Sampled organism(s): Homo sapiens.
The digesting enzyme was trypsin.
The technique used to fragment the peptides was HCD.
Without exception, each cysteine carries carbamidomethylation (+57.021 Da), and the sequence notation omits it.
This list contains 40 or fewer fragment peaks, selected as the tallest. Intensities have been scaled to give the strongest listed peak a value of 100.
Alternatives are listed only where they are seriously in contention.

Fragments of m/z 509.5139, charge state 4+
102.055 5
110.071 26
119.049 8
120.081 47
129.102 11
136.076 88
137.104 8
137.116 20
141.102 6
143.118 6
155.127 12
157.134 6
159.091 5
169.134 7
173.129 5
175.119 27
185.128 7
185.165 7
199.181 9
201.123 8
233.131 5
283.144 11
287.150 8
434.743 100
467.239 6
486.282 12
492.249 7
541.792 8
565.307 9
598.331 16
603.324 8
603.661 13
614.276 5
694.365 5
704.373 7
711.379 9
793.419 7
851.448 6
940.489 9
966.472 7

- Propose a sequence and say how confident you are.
  YFRM(+15.99)PELVDFRQYVR
Confidence in the match: 99%

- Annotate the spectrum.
  102.055 [immonium E], 120.081 [immonium F], 136.076 [immonium Y], 175.119 [y1], 283.144 [a2], 434.743 [y6^2], 467.239 [b3], 541.792 [y8^2], 565.307 [y4], 598.331 [y9^2], 614.276 [b4], 711.379 [y11^2], 851.448 [y6-NH3], 966.472 [y7-NH3]